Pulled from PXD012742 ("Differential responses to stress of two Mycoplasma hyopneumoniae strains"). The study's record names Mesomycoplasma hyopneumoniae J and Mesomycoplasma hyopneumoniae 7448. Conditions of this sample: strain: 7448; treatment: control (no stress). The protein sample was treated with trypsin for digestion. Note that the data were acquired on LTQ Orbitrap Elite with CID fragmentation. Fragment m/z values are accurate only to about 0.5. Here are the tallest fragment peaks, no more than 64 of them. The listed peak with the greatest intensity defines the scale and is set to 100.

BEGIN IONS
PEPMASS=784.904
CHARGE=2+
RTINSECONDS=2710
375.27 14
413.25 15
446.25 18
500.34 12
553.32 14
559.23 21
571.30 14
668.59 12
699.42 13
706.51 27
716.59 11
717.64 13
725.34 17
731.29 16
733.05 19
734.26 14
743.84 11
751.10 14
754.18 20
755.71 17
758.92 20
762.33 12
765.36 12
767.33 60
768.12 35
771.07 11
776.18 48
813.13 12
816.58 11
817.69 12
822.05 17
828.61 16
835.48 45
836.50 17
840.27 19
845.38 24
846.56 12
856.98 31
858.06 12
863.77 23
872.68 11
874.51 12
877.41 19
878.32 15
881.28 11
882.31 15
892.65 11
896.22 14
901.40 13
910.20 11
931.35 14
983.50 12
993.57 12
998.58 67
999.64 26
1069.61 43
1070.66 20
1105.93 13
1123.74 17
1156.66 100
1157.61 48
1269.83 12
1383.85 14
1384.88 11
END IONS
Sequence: GQNLSAYEFLADIK
Confidence: secure, 99%
Modified residues: none
Elemental formula: C71H109N17O23
Intensity explained: 48%
Backbone bonds with an ion: 9 of 13
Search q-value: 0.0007
Source protein: Adhesin (MHJ_0194, Q4AAD6)
Location: 345-358
Taxon: Mesomycoplasma hyopneumoniae
Measured neutral mass: 1567.793 Da
Order not shown by the fragments: G1-Q2, F9-L10, D12-K14
Fragment assignments: 375.27 y3+, 446.25 y4+, 706.51 y6+, 835.48 y7+, 998.58 y8+, 1069.61 y9+, 1156.66 y10+, 1269.83 y11+, 1383.85 y12+, 413.25 b4+, 500.34 b5+, 571.30 b6+, 1123.74 b10+, 553.32 b6-H2O+, 845.38 b8-H2O+, 993.57 b9-NH3+, 776.18 p-H2O++, 836.50 y7+ isotope, 846.56 b8-H2O+ isotope, 999.64 y8+ isotope, 1070.66 y9+ isotope, 1157.61 y10+ isotope, 1384.88 y12+ isotope